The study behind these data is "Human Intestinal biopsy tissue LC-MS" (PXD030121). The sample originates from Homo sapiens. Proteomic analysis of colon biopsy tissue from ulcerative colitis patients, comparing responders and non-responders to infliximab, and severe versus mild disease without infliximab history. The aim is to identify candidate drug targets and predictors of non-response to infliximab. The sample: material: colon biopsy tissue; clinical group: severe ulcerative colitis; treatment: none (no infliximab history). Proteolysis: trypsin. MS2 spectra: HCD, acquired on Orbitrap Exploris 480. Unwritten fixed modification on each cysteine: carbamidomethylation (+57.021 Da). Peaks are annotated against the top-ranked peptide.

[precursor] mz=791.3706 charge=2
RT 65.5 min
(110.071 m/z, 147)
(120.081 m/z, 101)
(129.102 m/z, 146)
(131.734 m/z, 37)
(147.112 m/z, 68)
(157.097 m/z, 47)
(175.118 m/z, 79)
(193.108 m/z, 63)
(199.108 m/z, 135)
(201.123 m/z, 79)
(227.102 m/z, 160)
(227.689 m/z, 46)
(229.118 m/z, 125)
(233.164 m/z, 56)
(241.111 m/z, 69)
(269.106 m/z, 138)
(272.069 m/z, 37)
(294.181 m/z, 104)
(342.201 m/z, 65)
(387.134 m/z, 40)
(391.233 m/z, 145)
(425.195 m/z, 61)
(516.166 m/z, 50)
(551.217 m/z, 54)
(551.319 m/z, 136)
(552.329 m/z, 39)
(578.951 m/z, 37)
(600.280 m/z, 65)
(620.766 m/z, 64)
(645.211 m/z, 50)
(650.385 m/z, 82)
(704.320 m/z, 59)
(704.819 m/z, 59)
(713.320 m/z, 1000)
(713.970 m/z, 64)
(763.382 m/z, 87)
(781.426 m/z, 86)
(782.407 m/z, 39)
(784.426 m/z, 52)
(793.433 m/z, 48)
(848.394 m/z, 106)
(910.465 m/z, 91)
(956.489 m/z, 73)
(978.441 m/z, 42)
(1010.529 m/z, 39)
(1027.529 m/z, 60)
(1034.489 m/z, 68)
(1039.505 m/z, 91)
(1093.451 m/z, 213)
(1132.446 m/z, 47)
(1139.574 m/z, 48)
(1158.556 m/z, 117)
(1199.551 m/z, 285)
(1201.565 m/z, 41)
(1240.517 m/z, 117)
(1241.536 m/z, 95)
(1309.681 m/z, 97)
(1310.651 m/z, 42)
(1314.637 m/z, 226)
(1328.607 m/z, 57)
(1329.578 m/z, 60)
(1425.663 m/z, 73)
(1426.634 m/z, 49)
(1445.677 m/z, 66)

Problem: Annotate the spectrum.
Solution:
147.112: y(1) +K
294.181: y(2) +F
551.319: y(5) +SGL
650.385: y(6) +V
781.426: y(7) +M
910.465: y(8) +E
1039.505: y(9) +E
1199.551: y(10) +C
600.280: y(10)^2
1328.607: y(11) +E
1425.663: y(12) +P
713.320: y(12)^2
157.097: b(2) +GV
704.320: y(12)-18^2
704.819: y(12)-17^2
129.102: a(2)
199.108: internal PE-28
227.102: internal PE
387.134: internal PEC
120.081: immonium F

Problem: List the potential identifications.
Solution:
#1 GVPECEEMVSGLFK 0.99

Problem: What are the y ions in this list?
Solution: y1, y2, y5, y6, y7, y8, y9, y10, y11 and y12.

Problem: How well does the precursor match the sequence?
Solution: Computed m/z 791.3680, giving +3.3 ppm error.